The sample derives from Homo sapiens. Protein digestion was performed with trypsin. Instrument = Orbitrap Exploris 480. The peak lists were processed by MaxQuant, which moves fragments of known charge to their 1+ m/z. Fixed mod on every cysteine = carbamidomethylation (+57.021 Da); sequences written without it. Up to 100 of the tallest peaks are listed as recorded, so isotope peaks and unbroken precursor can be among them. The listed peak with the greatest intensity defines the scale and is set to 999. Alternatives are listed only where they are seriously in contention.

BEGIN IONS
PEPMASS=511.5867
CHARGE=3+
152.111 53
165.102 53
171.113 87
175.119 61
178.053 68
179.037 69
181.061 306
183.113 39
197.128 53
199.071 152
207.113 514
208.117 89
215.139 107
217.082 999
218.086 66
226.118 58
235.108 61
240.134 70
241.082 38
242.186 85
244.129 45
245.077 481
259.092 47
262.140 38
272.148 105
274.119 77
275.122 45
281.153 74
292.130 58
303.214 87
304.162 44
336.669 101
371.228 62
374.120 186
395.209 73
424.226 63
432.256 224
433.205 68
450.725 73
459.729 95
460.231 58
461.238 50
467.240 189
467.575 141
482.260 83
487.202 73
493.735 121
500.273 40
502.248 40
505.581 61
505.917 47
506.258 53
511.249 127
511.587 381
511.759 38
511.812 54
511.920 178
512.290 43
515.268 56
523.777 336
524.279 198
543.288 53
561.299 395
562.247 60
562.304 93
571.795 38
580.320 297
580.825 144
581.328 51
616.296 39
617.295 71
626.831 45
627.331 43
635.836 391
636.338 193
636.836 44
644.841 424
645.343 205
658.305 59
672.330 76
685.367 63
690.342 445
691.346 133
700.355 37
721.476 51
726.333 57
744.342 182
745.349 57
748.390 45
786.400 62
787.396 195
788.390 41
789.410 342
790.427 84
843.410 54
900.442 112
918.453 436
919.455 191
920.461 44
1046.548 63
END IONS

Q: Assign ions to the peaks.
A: 303.214 y2 +RK | 152.111 y2++ | 432.256 y3 +E | 561.299 y4 +E | 281.153 y4++ | 690.342 y5 +E | 789.410 y6 +V | 395.209 y6++ | 918.453 y7 +E | 459.729 y7++ | 1046.548 y8 +K | 523.777 y8++ | 580.320 y9++ +L | 644.841 y10++ +E | 245.077 b2 +N(deam)E | 374.120 b3 +E | 487.202 b4 +L | 744.342 b6 +KE | 843.410 b7 +V | 543.288 y4-H2O | 272.148 y4-H2O++ | 672.330 y5-H2O | 336.669 y5-H2O++ | 900.442 y7-H2O | 450.725 y7-H2O++ | 515.268 y8-NH3++ | 635.836 y10-H2O++ | 700.355 y11-H2O++ | 726.333 b6-H2O | 217.082 a2 | 505.581 precursor-H2O+++ | 511.587 precursor+++ | 241.082 internal EE-H2O | 242.186 internal LK | 259.092 internal EE | 371.228 internal ELK | 500.273 internal EELK | 218.086 a2 isotope | 460.231 y7++ isotope | 505.917 precursor-H2O+++ isotope | 511.920 precursor+++ isotope | 524.279 y8++ isotope | 562.304 y4 isotope | 580.825 y9++ isotope | 581.328 y9++ 2nd isotope | 636.338 y10-H2O++ isotope | 636.836 y10-H2O++ 2nd isotope | 645.343 y10++ isotope | 691.346 y5 isotope | 745.349 b6 isotope | 919.455 y7 isotope | 920.461 y7 2nd isotope

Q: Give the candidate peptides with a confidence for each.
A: N(deam)EELKEVEEERK (0.99)

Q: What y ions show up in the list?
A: y2, y3, y4, y5, y6, y7, y8, y9 and y10.

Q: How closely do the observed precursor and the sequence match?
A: Taking 511.5861 as the calculated m/z, the error equals +1.1 ppm.